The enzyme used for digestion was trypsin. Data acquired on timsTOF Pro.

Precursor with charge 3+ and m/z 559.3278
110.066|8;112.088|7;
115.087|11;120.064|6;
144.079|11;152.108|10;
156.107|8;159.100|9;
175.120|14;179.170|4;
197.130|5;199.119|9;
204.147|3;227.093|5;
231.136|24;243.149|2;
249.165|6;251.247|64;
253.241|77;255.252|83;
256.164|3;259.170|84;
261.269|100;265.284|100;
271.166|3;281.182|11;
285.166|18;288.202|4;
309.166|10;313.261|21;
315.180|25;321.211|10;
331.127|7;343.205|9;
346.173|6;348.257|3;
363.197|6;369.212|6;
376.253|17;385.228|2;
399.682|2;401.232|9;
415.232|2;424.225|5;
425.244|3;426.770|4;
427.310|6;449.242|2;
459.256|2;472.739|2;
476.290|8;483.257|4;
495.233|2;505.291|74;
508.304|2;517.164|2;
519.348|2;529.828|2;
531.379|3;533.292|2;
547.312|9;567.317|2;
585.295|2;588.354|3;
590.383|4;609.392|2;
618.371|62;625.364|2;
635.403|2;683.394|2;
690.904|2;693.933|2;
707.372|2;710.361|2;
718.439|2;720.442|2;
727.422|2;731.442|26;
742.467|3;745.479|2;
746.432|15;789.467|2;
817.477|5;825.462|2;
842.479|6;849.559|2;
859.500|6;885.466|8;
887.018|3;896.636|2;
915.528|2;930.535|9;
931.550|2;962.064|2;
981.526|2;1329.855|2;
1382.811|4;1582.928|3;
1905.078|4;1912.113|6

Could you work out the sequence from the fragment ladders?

Precursor (3+) at m/z 559.3278: neutral mass 1674.962 Da.

y-ion ladder, read starting at the C-terminus, from H2O plus a proton (19.018):
y1 175.120: +156.102 = R
y3 363.197: +188.077 = a gap that may be G + M, or S + T (this step gives no order)
y4 476.290: +113.093 = L/I
y5 547.312: +71.022 = A
y7 731.442: +184.130 = a gap that may be A + L/I (this step gives no order)
y8 859.500: +128.058 = Q
y9 930.535: +71.035 = A
Whole peptide (MH+) minus the last y ion: 745.43 = an unresolved gap

With a proton (1.007) as the starting point, the b ladder from the N-terminus reads:
b1 376.253: +375.246 = A with the terminal +304.21
b2 505.291: +129.038 = E
b3 618.371: +113.080 = L/I
b4 746.432: +128.061 = Q
b5 817.477: +71.045 = A

These singly charged ions give only part of the sequence: [TMTpro]-AELQAQ[184.130]AL[188.077]R. Each L may be isoleucine.

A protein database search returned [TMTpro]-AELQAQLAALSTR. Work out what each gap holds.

184.130 Da is LA, whose residues add up to 184.121.
188.077 Da is ST, whose residues add up to 188.080.
Total: 1674.959 Da calculated, 1674.962 Da from the precursor.

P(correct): 99%
Peak identities:
imm R-NH3: 112.088
y1: 175.120
internal-LAA: 256.164
y3-NH3: 346.173
a1: 348.257
y3: 363.197
b1: 376.253
y4-NH3: 459.256
y4: 476.290
b2: 505.291
y5: 547.312
a3: 590.383
b3: 618.371
a4: 718.439
y7: 731.442
b4: 746.432
b5: 817.477
y8-NH3: 842.479
y8: 859.500
y9: 930.535
b11-H2O: 1382.811